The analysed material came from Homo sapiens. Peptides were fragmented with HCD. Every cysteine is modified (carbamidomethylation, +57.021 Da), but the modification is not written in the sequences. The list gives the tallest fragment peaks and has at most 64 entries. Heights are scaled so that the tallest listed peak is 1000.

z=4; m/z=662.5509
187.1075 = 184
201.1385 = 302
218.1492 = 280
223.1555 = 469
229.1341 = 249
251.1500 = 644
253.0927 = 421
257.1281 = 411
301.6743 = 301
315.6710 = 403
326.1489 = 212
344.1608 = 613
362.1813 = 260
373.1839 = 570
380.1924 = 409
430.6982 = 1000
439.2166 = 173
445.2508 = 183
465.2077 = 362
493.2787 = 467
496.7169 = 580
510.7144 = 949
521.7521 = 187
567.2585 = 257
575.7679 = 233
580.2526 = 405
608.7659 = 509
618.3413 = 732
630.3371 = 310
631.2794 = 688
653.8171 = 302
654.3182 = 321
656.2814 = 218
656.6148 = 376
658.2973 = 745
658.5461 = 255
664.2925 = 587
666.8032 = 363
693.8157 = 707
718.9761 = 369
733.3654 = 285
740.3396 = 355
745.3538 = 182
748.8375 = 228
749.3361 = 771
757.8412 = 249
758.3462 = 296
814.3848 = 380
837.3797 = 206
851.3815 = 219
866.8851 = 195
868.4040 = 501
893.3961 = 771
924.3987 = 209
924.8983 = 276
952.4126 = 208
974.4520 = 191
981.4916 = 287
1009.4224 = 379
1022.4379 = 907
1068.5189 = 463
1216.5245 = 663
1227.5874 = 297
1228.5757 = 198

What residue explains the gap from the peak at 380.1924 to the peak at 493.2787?
Measured gap 113.0863 versus residue mass 113.0841: a match to leucine or isoleucine (L/I).

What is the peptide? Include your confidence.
{"HLEIHDDCLQAVGHECDCGLLR": 0.99}

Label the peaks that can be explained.
430.70 is b7++, 510.71 is b8++, 1022.44 is y8, 893.40 is y7, 749.34 is y13-NH3++, 658.30 is y11++, 618.34 is y5, 693.82 is y12++, 631.28 is b10++, 1216.52 is y10, 251.15 is b2, 373.18 is b6++, 608.77 is y10++, 223.16 is a2, 493.28 is b4, 253.09 is int HD, 380.19 is b3, 580.25 is y9++, 315.67 is b5++, 814.38 is y14++, 1009.42 is y17++, 718.98 is y18+++, 666.80 is b11++, 630.34 is b5, 758.35 is y13++ M+1, 733.37 is y6, 362.18 is b3-H2O, 567.26 is b9++, 757.84 is y13++, 748.84 is y13-H2O++, 837.38 is y21+++, 745.35 is b6

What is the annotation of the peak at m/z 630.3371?
It is b5 at m/z 630.3371: the first 5 residues (HLEIH), charge 1+.

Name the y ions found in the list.
y5, y6, y7, y8, y9, y10, y11, y12, y13, y14, y17, y18 and y21.